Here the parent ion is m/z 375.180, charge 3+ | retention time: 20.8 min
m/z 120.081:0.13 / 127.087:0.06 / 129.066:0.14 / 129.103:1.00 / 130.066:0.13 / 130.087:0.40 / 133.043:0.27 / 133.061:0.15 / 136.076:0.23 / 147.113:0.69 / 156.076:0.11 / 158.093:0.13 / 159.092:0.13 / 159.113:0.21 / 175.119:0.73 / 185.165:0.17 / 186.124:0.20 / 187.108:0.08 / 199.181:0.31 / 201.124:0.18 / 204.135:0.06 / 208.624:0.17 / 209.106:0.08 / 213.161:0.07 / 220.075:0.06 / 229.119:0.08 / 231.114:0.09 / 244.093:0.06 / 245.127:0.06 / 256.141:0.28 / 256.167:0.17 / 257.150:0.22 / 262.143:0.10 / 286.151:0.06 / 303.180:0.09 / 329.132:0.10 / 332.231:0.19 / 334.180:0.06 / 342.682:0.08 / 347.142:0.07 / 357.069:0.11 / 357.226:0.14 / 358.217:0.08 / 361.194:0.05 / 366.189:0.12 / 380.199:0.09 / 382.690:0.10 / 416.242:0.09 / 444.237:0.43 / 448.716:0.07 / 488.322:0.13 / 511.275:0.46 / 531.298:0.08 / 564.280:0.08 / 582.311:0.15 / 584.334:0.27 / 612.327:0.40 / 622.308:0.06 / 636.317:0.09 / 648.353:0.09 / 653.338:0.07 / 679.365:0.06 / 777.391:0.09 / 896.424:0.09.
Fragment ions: 147.113: y1; 332.231: y3; 488.322: y5; 648.353: y6; 777.391: y7; 347.142: b3; 129.103: y1-H2O; 130.087: y1-NH3; 380.199: y7-H2O++; 329.132: b3-H2O; 133.043: a1; 220.075: a2
Top hit: C(+57.02)SVEC(+57.02)GVGKK
Confidence: high
PTMs: carbamidomethylation on C1 and carbamidomethylation on C5 | Molecular formula: C44H78N14O16S2 | Cleavages seen: 5 of 9 | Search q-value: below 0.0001

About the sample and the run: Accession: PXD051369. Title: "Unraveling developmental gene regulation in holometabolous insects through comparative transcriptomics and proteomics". Sample source (organism): Bombyx mori. enzyme=trypsin. Instrument: Orbitrap Exploris 480 (fragmentation by HCD).